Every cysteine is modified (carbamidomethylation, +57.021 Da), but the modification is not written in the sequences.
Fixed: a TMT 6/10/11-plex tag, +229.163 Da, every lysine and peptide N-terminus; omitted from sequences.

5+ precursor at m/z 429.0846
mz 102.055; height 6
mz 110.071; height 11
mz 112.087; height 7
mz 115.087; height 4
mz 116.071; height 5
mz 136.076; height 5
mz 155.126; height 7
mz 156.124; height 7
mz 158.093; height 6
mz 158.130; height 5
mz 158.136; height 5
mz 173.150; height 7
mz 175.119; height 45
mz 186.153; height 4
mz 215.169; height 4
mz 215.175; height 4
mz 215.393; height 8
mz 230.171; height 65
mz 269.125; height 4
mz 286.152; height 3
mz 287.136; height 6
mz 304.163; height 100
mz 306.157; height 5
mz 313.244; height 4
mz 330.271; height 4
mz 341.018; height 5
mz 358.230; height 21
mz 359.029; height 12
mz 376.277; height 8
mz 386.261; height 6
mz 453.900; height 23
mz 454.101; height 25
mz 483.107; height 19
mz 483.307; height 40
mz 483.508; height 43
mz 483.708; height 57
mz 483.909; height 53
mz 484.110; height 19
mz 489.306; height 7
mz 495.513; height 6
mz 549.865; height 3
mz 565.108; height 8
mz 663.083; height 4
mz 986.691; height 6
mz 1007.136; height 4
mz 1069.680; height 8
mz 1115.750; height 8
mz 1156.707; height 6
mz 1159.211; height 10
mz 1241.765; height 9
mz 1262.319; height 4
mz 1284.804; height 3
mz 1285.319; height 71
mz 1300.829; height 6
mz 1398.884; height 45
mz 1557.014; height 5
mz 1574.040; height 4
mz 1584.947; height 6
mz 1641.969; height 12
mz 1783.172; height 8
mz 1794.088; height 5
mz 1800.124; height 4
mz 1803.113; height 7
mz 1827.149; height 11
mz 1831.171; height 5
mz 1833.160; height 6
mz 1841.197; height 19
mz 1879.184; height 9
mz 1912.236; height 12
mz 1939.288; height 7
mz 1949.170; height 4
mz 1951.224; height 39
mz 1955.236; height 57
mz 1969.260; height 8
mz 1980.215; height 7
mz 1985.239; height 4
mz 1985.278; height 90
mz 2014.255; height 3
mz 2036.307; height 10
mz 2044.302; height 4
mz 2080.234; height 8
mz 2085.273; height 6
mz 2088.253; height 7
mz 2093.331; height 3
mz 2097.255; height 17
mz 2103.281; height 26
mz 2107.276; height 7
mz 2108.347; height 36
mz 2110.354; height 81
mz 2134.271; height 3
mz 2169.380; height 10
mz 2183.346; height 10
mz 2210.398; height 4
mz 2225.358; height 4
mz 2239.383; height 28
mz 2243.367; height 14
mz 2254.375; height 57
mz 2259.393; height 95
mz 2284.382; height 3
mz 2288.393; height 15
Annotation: {"y1 +R": 175.119, "y4 +KPK": 986.691, "y7 +TKE": 1574.040, "y10 +GPL": 1841.197, "b2 +AG": 358.230, "y1-NH3": 158.093, "y7-NH3": 1557.014, "E immonium": 102.055, "R-NH3 immonium": 112.087, "intact tag": 230.171}
Match: AGPLTKEKPKR, probability 0.90
Modified residues: only the fixed ones; Molecular formula: C86[13C]16H177N21[15N]4O23; Share of listed intensity explained: 11%; Bond coverage: 5 of 10; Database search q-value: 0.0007; From protein: Paxillin (PXN, P49023); Stretches of unproven order: P3-L4, T5-E7, K8-K10

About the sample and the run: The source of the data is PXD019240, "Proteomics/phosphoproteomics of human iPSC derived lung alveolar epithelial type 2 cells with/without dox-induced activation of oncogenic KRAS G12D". Species: Homo sapiens. Sample conditions: strain: iPSC line with NKX2-1 GFP and SFTPC tdTomato reporters; material: iPSC-derived alveolar epithelial type 2 cells; genotype: doxycycline-inducible KRAS G12D in AAVS1; extract: whole proteome; tmt mix: doxycycline vs vehicle. enzyme=trypsin. Measurements were performed with Q Exactive HF-X as the instrument. Fragment peaks have been charge-reduced to 1+ wherever their charge could be determined.